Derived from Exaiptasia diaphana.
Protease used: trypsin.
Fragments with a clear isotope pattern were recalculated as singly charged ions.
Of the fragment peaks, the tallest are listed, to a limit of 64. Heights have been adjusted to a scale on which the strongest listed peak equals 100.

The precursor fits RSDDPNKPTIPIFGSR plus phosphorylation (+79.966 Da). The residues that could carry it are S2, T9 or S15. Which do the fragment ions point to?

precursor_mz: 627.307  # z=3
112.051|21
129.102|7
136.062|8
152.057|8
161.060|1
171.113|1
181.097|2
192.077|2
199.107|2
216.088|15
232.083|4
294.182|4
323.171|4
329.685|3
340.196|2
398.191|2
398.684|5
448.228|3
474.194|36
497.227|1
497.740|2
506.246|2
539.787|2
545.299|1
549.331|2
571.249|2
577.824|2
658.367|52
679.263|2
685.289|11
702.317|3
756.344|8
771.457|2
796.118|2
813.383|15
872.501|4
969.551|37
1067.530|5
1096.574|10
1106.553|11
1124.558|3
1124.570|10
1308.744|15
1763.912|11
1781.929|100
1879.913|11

Position of the modification: S15. Written out: RSDDPNKPTIPIFGS(+79.97)R. The ion evidence from b9^2 at 506.246, y6 at 756.344 and b10 at 1124.570 matches a modified S15 and not a modification on T9. S15 fits b4 at 474.194, b6 at 685.289 and b7 at 813.383; the alternative, S2, fails to.

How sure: firm, 99%
Fragment ions: internal PT-CO (171.113), internal PT-H2O (181.097), internal PT (199.107), y6-H3PO4^2 (329.685), internal PNK (340.196), b7-H2O^2 (398.191), b7-NH3^2 (398.684), y4-H3PO4 (448.228), b4 (474.194), b9^2 (506.246), y10-H3PO4^2 (549.331), b5 (571.249), y6-H3PO4 (658.367), b6 (685.289), y6 (756.344), y7-H3PO4 (771.457), b7 (813.383), y8-H3PO4 (872.501), y9-H3PO4 (969.551), y9 (1067.530), a10 (1096.574), b10-H2O (1106.553), b10 (1124.570), y12-H3PO4 (1308.744), parent (1879.913)